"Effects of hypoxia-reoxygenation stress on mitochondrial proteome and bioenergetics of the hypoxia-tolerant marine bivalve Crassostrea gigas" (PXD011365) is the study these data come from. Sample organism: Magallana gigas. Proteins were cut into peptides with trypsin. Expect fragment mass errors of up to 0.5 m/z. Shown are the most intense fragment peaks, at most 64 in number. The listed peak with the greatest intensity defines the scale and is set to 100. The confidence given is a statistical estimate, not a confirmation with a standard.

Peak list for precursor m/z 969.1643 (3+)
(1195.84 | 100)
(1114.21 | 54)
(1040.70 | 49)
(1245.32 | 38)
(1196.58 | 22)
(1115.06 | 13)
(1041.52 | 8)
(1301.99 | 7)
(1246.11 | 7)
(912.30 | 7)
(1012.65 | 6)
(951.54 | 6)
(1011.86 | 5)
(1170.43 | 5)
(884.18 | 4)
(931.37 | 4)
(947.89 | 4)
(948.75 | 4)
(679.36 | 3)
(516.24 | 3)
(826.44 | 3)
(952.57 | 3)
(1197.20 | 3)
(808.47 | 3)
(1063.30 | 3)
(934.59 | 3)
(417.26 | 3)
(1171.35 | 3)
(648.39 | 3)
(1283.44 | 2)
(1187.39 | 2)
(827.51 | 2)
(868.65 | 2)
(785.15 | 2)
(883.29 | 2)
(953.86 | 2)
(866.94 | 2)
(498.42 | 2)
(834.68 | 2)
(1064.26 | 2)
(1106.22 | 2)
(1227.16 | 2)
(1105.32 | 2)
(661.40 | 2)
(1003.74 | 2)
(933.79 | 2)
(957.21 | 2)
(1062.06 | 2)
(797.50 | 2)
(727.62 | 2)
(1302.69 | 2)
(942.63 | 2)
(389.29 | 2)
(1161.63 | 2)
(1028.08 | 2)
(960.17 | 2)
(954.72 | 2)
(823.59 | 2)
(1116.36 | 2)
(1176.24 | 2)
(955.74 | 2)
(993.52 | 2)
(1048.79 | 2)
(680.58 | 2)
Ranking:
1. TAMLVYFGQQVVEEILDVQRPGC(cam)PR [90%]
Modifications: carbamidomethylation on C23 | Formula: C128H205N35O38S2 | Mass error: +2.9 ppm | Share of listed intensity explained: 61% | Backbone bonds with an ion: 7 of 24
Interpreted peaks:
(1195.84 | 100) = y_20(2+)
(1114.21 | 54) = y_19(2+)
(1040.70 | 49) = y_18(2+)
(1245.32 | 38) = y_21(2+)
(1196.58 | 22) = unassigned
(1115.06 | 13) = unassigned
(1041.52 | 8) = unassigned
(1301.99 | 7) = unassigned
(1246.11 | 7) = unassigned
(912.30 | 7) = unassigned
(1012.65 | 6) = unassigned
(951.54 | 6) = y_8-H2O
(1011.86 | 5) = unassigned
(1170.43 | 5) = unassigned
(884.18 | 4) = y_15(2+)
(931.37 | 4) = unassigned
(947.89 | 4) = unassigned
(948.75 | 4) = unassigned
(679.36 | 3) = b_6
(516.24 | 3) = b_5
(826.44 | 3) = b_7
(952.57 | 3) = unassigned
(1197.20 | 3) = unassigned
(808.47 | 3) = b_7-H2O
(1063.30 | 3) = unassigned
(934.59 | 3) = unassigned
(417.26 | 3) = b_4
(1171.35 | 3) = unassigned
(648.39 | 3) = unassigned
(1283.44 | 2) = unassigned
(1187.39 | 2) = unassigned
(827.51 | 2) = unassigned
(868.65 | 2) = unassigned
(785.15 | 2) = y_13(2+)
(883.29 | 2) = unassigned
(953.86 | 2) = unassigned
(866.94 | 2) = unassigned
(498.42 | 2) = unassigned
(834.68 | 2) = y_14(2+)
(1064.26 | 2) = unassigned
(1106.22 | 2) = unassigned
(1227.16 | 2) = unassigned
(1105.32 | 2) = unassigned
(661.40 | 2) = unassigned
(1003.74 | 2) = unassigned
(933.79 | 2) = unassigned
(957.21 | 2) = unassigned
(1062.06 | 2) = unassigned
(797.50 | 2) = unassigned
(727.62 | 2) = unassigned
(1302.69 | 2) = unassigned
(942.63 | 2) = unassigned
(389.29 | 2) = unassigned
(1161.63 | 2) = unassigned
(1028.08 | 2) = unassigned
(960.17 | 2) = unassigned
(954.72 | 2) = unassigned
(823.59 | 2) = unassigned
(1116.36 | 2) = unassigned
(1176.24 | 2) = unassigned
(955.74 | 2) = unassigned
(993.52 | 2) = unassigned
(1048.79 | 2) = unassigned
(680.58 | 2) = unassigned